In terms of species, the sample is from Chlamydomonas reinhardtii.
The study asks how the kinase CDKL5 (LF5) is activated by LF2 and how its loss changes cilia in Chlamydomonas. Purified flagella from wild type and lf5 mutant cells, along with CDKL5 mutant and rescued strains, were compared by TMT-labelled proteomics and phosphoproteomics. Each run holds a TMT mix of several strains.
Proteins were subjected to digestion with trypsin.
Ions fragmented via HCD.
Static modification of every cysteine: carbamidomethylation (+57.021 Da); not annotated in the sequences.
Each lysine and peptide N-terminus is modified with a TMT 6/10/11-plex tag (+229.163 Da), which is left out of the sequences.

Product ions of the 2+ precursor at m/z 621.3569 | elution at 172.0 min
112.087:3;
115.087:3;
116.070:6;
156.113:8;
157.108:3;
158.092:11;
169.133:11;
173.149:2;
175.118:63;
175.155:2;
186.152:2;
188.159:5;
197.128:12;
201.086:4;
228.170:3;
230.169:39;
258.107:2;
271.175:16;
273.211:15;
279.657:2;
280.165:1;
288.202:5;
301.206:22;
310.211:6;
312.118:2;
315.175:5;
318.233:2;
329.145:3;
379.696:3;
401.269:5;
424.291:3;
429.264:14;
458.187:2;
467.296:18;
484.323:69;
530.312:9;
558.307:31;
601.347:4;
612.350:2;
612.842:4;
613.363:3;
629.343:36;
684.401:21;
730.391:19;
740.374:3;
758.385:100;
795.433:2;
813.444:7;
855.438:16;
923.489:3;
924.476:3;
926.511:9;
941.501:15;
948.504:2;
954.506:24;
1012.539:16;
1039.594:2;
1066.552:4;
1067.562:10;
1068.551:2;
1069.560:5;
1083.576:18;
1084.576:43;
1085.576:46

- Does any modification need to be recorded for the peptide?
  The answer is no.

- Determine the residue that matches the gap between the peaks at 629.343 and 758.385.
  The separation is 129.042, consistent with glutamate (E) at residue mass 129.043.

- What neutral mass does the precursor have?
  The m/z less the proton mass (1.00728), all multiplied by 2, is 1240.699 Da.

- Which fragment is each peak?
  * 175.118 = y1
* 288.202 = y2
* 484.323 = y4
* 613.363 = y5
* 684.401 = y6
* 813.444 = y7
* 941.501 = y8
* 301.206 = b1
* 429.264 = b2
* 558.307 = b3
* 629.343 = b4
* 758.385 = b5
* 855.438 = b6
* 954.506 = b7
* 157.108 = y1-H2O
* 158.092 = y1-NH3
* 271.175 = y2-NH3
* 467.296 = y4-NH3
* 795.433 = y7-H2O
* 923.489 = y8-H2O
* 924.476 = y8-NH3
* 740.374 = b5-H2O
* 273.211 = a1
* 401.269 = a2
* 530.312 = a3
* 601.347 = a4
* 730.391 = a5
* 926.511 = a7
* 612.350 = precursor-H2O++
* 612.842 = precursor-NH3++
* 169.133 = int. PV-CO
* 197.128 = int. PV
* 201.086 = int. EA
* 258.107 = int. QE
* 310.211 = int. PVL
* 329.145 = int. QEA
* 458.187 = int. QEAE
* 112.087 = imm R-NH3
* 230.169 = tag ion

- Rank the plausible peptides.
  AQEAEPVLR
Match probability: 99%

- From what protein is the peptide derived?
  AAA+ ATPase domain-containing protein (CHLRE_17g747247v5, A0A2K3CS49), residues 1557 to 1565.

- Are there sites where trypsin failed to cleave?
  Missed cleavages: none.

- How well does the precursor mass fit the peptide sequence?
  A theoretical m/z of 621.3562 puts the error at +1.1 ppm.